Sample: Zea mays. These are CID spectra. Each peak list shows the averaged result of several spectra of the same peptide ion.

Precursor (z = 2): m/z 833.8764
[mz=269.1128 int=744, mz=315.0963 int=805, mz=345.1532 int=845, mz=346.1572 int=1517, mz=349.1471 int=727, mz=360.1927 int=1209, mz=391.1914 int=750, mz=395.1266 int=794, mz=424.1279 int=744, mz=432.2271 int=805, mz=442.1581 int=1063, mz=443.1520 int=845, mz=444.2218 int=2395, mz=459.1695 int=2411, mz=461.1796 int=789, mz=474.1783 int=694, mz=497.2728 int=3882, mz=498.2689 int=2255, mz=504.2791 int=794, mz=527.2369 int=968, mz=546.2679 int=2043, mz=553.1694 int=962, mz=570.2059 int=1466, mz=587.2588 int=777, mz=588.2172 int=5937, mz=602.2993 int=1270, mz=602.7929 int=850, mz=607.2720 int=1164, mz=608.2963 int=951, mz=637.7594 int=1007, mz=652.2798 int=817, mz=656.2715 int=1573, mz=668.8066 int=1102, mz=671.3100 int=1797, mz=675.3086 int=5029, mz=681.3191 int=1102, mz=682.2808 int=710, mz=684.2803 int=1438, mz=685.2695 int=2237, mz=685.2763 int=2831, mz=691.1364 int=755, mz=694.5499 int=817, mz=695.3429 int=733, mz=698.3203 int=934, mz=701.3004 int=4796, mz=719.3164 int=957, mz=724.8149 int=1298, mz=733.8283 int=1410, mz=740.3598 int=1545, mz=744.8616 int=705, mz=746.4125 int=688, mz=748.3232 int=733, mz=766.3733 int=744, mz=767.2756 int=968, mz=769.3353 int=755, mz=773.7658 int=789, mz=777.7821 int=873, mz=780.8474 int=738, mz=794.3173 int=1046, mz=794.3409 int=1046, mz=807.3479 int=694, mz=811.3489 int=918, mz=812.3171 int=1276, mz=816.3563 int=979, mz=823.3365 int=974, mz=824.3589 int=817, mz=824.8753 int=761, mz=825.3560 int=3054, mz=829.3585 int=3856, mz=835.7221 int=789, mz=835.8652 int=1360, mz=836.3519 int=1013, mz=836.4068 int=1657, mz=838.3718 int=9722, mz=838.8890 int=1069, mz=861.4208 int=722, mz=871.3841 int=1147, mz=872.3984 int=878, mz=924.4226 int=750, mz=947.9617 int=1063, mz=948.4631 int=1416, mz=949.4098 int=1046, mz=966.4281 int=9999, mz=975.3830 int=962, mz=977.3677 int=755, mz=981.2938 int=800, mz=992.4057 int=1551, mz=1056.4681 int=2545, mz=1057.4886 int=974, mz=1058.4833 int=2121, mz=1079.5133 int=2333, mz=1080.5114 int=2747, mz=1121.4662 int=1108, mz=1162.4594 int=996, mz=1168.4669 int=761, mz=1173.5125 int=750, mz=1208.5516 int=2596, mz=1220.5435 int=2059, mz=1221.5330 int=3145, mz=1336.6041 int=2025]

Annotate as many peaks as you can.
966.4281 (y7); 838.3718 (y6); 588.2172 (b5); 675.3086 (y5); 701.3004 (b6); 829.3585 (b7); 825.3560 (precursor-NH3++); 1080.5114 (y8 13C); 1208.5516 (y9); 459.1695 (b4); 1079.5133 (y8); 546.2679 (y4); 1336.6041 (y10); 992.4057 (b8); 570.2059 (b5-H2O); 684.2803 (b6-NH3); 724.8149 (y11-NH3++); 812.3171 (b7-NH3); 360.1927 (y3); 1121.4662 (b9); 668.8066 (y10++); 442.1581 (b4-NH3); 949.4098 (y7-NH3); 975.3830 (b8-NH3); 811.3489 (b7-H2O); 474.1783 (internal SEQE)

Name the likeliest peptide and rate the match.
1. NSEQEIQYEWNAR - 99%

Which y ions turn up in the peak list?
y3, y4, y5, y6, y7, y8, y9 and y10.

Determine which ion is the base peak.
Ion y7 is the peak at m/z 966.4281: the last 7 residues (QYEWNAR), charge 1+.

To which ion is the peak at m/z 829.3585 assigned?
m/z: 829.3585 | Ion: b7 | Description: the first 7 residues (NSEQEIQ), charge 1+